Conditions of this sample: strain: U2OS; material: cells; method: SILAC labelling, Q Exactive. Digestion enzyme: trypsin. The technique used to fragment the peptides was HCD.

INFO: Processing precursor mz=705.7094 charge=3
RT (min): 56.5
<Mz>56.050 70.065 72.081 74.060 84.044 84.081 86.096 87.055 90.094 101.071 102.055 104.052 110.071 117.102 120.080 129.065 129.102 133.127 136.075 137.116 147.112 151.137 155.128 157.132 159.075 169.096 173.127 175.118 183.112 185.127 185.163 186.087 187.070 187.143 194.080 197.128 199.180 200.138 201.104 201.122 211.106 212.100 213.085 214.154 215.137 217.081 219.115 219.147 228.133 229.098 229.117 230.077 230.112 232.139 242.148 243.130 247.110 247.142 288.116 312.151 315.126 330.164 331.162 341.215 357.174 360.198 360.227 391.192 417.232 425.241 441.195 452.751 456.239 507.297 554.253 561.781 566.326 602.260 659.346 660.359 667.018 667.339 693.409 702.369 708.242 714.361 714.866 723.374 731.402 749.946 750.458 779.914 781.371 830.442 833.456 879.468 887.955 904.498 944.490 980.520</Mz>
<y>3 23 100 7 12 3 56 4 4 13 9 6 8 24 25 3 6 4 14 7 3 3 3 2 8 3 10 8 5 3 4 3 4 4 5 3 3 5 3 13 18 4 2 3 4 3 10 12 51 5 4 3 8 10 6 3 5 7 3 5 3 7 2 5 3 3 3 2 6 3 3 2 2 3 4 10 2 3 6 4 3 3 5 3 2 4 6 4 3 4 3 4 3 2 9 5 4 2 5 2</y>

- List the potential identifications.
  VQLDTIQGELNAPTQFKGR (prob. 0.99)

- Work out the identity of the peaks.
  imm(P) at 70.065 | imm(V) at 72.081 | imm(T) at 74.060 | imm(E-H2O) at 84.044 | imm(K-NH3) at 84.081 | imm(L/I) at 86.096 | imm(N) at 87.055 | imm(Q) at 101.071 | imm(E) at 102.055 | imm(F) at 120.080 | int(GE-CO) at 159.075 | int(AP) at 169.096 | y1 at 175.118 | int(QG) at 186.087 | int(GE) at 187.070 | int(TI-CO) at 187.143 | int(TI-H2O) at 197.128 | a2 at 200.138 | int(LD-CO) at 201.122 | b2-NH3 at 211.106 | int(TQ-H2O) at 212.100 | int(QL-CO) at 214.154 | int(TI) at 215.137 | int(DT) at 217.081 | b2 at 228.133 | int(LD) at 229.117 | int(TQ) at 230.112 | y2 at 232.139 | int(QL) at 242.148 | int(LDT-H2O) at 312.151 | int(QGE) at 315.126 | int(LDT) at 330.164 | b3 at 341.215 | int(QLD) at 357.174 | y6-NH3++ at 360.198 | y3 at 360.227 | y7++ at 417.232 | y8++ at 452.751 | b4 at 456.239 | y4 at 507.297 | y12++ at 659.346 | y13-H2O++ at 714.361 | y13-NH3++ at 714.866 | y13++ at 723.374 | y14++ at 779.914 | y15++ at 830.442 | y7 at 833.456 | y16++ at 887.955 | y8 at 904.498 | y17++ at 944.490

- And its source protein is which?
  Nucleoporin p54 (NUP54, Q7Z3B4), residues 412 to 430.

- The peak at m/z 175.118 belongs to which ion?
  The m/z 175.118 peak is y1, meaning the last residue (R), charge 1+.

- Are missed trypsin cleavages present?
  Yes, 1; the enzyme did not cut after K17.